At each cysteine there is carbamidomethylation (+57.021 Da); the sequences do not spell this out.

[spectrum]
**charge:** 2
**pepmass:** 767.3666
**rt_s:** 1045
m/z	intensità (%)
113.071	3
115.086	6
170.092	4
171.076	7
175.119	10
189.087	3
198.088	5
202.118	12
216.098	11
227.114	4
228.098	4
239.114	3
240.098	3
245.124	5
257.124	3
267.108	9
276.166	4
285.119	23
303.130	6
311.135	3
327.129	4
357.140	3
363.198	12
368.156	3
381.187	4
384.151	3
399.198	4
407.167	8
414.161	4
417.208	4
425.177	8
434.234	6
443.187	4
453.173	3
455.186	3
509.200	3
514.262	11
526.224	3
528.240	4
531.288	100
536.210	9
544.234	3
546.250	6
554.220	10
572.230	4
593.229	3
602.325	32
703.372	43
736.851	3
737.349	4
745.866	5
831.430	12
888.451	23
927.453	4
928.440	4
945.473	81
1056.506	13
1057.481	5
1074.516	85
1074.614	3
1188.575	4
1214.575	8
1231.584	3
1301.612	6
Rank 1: GGTSR[Deamidated]EGGQTAPASTR
P(correct): 99%
Modified residues: citrullination on R5; Theoretical neutral mass: 1532.7179 Da; Matched intensity: 76%; Cleavages seen: 13 of 15; Source protein: Gelsolin (GSN, P06396); Residues: 549-564; Organism: Homo sapiens; Measured neutral mass: 1532.719 Da; Order not shown by the fragments: G1-T3
Assignments: {"175.119": "y1", "276.166": "y2", "363.198": "y3", "434.234": "y4", "531.288": "y5", "602.325": "y6", "703.372": "y7", "831.430": "y8", "888.451": "y9", "945.473": "y10", "1074.516": "y11", "216.098": "b3", "303.130": "b4", "417.208": "y4-NH3", "514.262": "y5-NH3", "928.440": "y10-NH3", "1056.506": "y11-H2O", "1057.481": "y11-NH3", "1214.575": "y12-NH3", "1301.612": "y13-NH3", "198.088": "b3-H2O", "285.119": "b4-H2O", "443.187": "b5-NH3", "572.230": "b6-NH3", "171.076": "int TS-H2O", "189.087": "int TS", "227.114": "int SR[Deamidated]-H2O", "245.124": "int SR[Deamidated]"}

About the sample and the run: The material is from Homo sapiens. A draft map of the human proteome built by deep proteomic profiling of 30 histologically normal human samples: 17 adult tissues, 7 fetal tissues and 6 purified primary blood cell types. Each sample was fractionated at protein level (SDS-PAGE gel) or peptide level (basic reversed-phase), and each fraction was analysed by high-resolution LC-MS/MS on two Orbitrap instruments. Recorded for this sample: clinical group: histologically normal; time: adult; material: spinal cord; extract: SDS-PAGE gel protein fractionation; method: gel fractionation, LTQ Orbitrap Elite; fraction: 09. Digested with trypsin. Fragmented using HCD.